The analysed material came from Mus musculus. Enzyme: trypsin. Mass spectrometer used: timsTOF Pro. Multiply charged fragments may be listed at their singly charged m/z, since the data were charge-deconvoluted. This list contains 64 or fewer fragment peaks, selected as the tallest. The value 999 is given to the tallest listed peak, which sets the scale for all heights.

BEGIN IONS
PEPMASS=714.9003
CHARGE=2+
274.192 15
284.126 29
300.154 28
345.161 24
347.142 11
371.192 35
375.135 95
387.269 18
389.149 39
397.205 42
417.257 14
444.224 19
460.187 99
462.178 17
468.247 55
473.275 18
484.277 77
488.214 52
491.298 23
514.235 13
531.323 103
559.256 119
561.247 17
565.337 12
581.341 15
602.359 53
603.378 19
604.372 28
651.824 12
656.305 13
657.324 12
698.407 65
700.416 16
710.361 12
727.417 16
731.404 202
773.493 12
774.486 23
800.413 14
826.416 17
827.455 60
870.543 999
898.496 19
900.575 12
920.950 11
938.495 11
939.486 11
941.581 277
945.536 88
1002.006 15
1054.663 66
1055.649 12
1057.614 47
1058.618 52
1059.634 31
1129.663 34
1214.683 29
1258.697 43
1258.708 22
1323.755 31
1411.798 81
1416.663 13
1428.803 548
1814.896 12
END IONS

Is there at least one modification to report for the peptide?
Yes; hydroxyisobutyrylation on K6.

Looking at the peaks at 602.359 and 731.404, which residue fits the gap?
The gap comes to 129.045. The residue that fits is glutamate (E), residue mass 129.043.

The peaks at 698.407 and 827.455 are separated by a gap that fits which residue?
A residue mass of 129.043, that of glutamate (E), matches the observed gap of 129.048.

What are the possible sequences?
1. AVEALK(hib)EAGSIVR, 0.90

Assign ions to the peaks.
mz,ion
274.19,y(2)
300.15,b(3)
371.19,b(4)
387.27,y(3)
473.28,y(8)++
484.28,b(5)
531.32,y(5)
565.34,y(10)++
602.36,y(6)
698.41,b(6)
731.40,y(7)
827.46,b(7)
898.50,b(8)
938.50,b(9)-NH3
945.54,y(8)
1058.62,y(9)
1129.66,y(10)
1258.70,y(11)
1428.80,p

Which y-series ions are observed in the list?
y2, y3, y5, y6, y7, y8, y9, y10 and y11.

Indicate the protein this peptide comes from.
Disks large homolog 2 (Dlg2, Q91XM9), residues 166 to 178; the same sequence is also encoded elsewhere (other genes: 5).